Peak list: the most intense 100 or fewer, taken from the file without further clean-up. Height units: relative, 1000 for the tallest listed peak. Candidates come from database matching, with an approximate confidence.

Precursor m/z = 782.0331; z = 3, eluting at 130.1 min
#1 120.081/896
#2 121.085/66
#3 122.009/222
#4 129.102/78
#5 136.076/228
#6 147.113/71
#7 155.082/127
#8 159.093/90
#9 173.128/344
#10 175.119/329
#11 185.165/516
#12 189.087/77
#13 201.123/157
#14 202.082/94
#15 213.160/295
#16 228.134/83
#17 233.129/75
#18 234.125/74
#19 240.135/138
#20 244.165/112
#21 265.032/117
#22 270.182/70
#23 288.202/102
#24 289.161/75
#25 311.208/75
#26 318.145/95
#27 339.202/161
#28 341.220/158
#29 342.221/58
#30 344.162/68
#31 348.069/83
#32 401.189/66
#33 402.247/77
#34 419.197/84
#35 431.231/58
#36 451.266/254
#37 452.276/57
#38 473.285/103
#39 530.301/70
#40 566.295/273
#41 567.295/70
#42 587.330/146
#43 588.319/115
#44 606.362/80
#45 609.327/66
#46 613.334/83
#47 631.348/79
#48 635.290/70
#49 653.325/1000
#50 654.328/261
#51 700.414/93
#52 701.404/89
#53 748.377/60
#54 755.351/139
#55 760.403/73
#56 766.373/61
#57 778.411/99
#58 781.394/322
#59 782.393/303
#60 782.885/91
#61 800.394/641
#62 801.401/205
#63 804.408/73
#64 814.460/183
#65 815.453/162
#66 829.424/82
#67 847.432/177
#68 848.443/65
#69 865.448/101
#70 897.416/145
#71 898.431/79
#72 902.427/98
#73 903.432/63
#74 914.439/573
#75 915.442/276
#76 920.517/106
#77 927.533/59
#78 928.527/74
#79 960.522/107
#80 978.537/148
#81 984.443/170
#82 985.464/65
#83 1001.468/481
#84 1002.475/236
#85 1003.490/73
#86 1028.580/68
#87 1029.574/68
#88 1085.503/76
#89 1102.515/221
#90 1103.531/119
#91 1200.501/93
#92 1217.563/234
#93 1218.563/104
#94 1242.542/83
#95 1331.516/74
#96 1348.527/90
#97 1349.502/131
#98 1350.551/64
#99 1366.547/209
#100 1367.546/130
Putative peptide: VLGPYTFSIC(mmts)DTSNFSDYIR
Confidence: 90%
Modified residues: methylthio (MMTS) blocking on C10
Theoretical neutral mass: 2343.0552 Da
Error: +9.5 ppm
Explained intensity: 68%
Bonds covered: 17 of 19
Species: Rattus norvegicus
Stretches of unproven order: V1-L2, P4-Y5
Annotation:
120.08 F immonium
121.09 F immonium isotope
136.08 Y immonium
155.08 int GP
173.13 int SI-CO
175.12 y1
185.17 a2
189.09 int TS
201.12 int SI
202.08 int SN
213.16 b2
265.03 int C(mmts)D
270.18 b3
288.20 y2
318.15 int GPY
419.20 int GPYT
431.23 int LGPY
451.27 y3
530.30 b5
566.30 y4
567.30 y4 isotope
613.33 b6-H2O
631.35 b6
653.33 y5
654.33 y5 isotope
760.40 b7-H2O
778.41 b7
800.39 y6
801.40 y6 isotope
847.43 b8-H2O
848.44 b8-H2O isotope
865.45 b8
897.42 y7-NH3
914.44 y7
915.44 y7 isotope
960.52 b9-H2O
978.54 b9
984.44 y8-NH3
1001.47 y8
1002.48 y8 isotope
1085.50 y9-NH3
1102.52 y9
1200.50 y10-NH3
1217.56 y10
1218.56 y10 isotope
1242.54 b11
1348.53 y11-H2O
1349.50 y11-NH3
1366.55 y11
1367.55 y11 isotope

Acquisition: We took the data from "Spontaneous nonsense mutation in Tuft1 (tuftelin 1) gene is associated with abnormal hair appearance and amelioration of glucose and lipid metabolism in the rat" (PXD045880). Material from Rattus norvegicus was analysed. Recorded for this sample: strain: BXH6 recombinant inbred; material: liver; genotype: Tuft1 nonsense mutant. The proteins were cleaved with trypsin. Setup: Orbitrap Exploris 480, HCD.